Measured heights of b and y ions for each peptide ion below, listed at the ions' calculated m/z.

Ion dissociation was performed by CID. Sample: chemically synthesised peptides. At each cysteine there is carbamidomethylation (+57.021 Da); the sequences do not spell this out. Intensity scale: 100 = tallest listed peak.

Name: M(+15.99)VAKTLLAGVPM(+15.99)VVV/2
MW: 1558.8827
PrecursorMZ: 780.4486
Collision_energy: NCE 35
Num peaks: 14
318.148 1 b(3)
560.311 74 y(5)
622.841 5 b(12)^2
659.380 4 y(6)
660.375 4 b(6)
672.375 23 b(13)^2
716.401 9 y(7)
721.909 34 b(14)^2
773.459 2 b(7)
844.496 18 b(8)
900.522 4 y(9)
901.518 7 b(9)
1000.586 100 b(10)
1114.654 2 y(11)

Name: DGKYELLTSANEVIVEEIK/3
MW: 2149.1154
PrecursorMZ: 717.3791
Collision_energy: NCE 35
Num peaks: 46
232.611 3 b(4)^2
260.197 5 y(2)
301.151 3 b(3)
353.674 2 b(6)^2
365.721 3 y(6)^2
389.239 15 y(3)
410.216 4 b(7)^2
415.255 5 y(7)^2
460.740 6 b(8)^2
464.214 2 b(4)
479.776 8 y(8)^2
504.256 6 b(9)^2
518.282 52 y(4)
536.798 6 y(9)^2
539.774 4 b(10)^2
572.316 6 y(10)^2
593.257 11 b(5)
596.796 9 b(11)^2
615.832 8 y(11)^2
617.350 69 y(5)
661.317 100 b(12)^2
666.356 30 y(12)^2
706.341 37 b(6)
730.435 96 y(6)
767.393 39 b(14)^2
779.440 6 y(14)^2
816.928 46 b(15)^2
819.425 44 b(7)
829.503 68 y(7)
843.962 3 y(15)^2
881.449 36 b(16)^2
920.472 20 b(8)
925.493 4 y(16)^2
945.970 28 b(17)^2
958.546 17 y(8)
989.541 8 y(17)^2
1002.512 44 b(18)^2
1007.504 7 b(9)
1072.589 32 y(9)
1078.542 9 b(10)
1143.626 6 y(10)
1192.584 2 b(11)
1230.658 6 y(11)
1321.627 3 b(12)
1331.705 2 y(12)
1420.695 1 b(13)

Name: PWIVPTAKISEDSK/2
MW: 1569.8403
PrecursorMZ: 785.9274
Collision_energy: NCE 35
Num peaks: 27
234.145 3 y(2)
284.139 26 b(2)
349.172 1 y(3)
397.223 31 b(3)
478.214 1 y(4)
496.292 15 b(4)
538.285 4 y(10)^2
565.246 3 y(5)
593.345 1 b(5)
644.361 4 y(12)^2
669.359 2 b(12)^2
678.330 4 y(6)
694.392 1 b(6)
712.875 2 b(13)^2
737.401 7 y(13)^2
765.429 2 b(7)
806.425 2 y(7)
893.524 2 b(8)
978.510 2 y(9)
1006.608 3 b(9)
1075.563 100 y(10)
1093.641 1 b(10)
1174.631 21 y(11)
1222.683 3 b(11)
1287.715 16 y(12)
1337.710 12 b(12)
1424.742 2 b(13)